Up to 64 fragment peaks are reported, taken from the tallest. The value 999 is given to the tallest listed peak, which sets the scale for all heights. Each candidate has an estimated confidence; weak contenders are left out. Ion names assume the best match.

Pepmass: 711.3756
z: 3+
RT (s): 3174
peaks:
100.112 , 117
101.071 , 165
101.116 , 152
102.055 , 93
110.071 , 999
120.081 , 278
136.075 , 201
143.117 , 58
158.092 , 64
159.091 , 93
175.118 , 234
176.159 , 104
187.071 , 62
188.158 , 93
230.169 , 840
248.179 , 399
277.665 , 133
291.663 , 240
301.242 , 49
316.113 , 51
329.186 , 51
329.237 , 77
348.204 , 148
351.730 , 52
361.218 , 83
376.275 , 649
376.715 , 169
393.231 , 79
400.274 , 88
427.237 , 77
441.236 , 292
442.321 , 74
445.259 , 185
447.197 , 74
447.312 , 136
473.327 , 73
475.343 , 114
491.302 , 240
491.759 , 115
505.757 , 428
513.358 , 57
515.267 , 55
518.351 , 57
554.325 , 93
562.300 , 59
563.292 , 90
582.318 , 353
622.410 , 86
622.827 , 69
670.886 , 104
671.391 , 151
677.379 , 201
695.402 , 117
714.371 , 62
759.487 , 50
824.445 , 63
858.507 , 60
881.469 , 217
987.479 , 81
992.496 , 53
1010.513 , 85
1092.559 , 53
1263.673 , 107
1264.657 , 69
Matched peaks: 376.275 [y1], 491.302 [y2], 677.379 [y3], 824.445 [y4], 563.292 [y12+++], 445.259 [b2], 582.318 [b3], 291.663 [b3++], 695.402 [b4], 348.204 [b4++], 376.715 [b5++], 881.469 [b6], 441.236 [b6++], 1010.513 [b7], 505.757 [b7++], 562.300 [b8++], 992.496 [b7-H2O], 554.325 [a3], 187.071 [internal GE], 316.113 [internal GEE], 101.071 [Imm-Q], 102.055 [Imm-E], 110.071 [Imm-H], 120.081 [Imm-F], 159.091 [Imm-W], 230.169 [intact tag]
Rank 1: [TMT6plex]-SQHLGEELQGFWDK[TMT6plex] [99%]
Mods: a TMT 6/10/11-plex tag on the N-terminus and a TMT 6/10/11-plex tag on K14
Elemental formula: C91[13C]8H148N22[15N]2O28
Calculated monoisotopic mass: 2131.1104 Da
Mass error: -2.5 ppm
Share of listed intensity explained: 63%
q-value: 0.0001
Species: Homo sapiens
Measured neutral mass: 2131.105 Da
Order taken from the database: S1-Q2, Q9-G10

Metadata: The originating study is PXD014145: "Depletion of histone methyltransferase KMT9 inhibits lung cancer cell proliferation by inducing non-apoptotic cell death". organism=Homo sapiens. The study asks what the histone methyltransferase KMT9 does in lung cancer cells. A549 lung adenocarcinoma cells were transfected with control siRNA or siRNA against KMT9alpha (4 replicates each), and proteomes were compared by TMT multiplexing alongside RNA-Seq and functional assays. Recorded for this sample: strain: A549; material: cells; time: 3 days after transfection; medium: DMEM with 10% fetal calf serum; mixed conditions: siControl and siKMT9alpha knock-down, 4 replicates each. The protein sample was treated with trypsin for digestion. The spectra come from Q Exactive, and fragmentation was by HCD.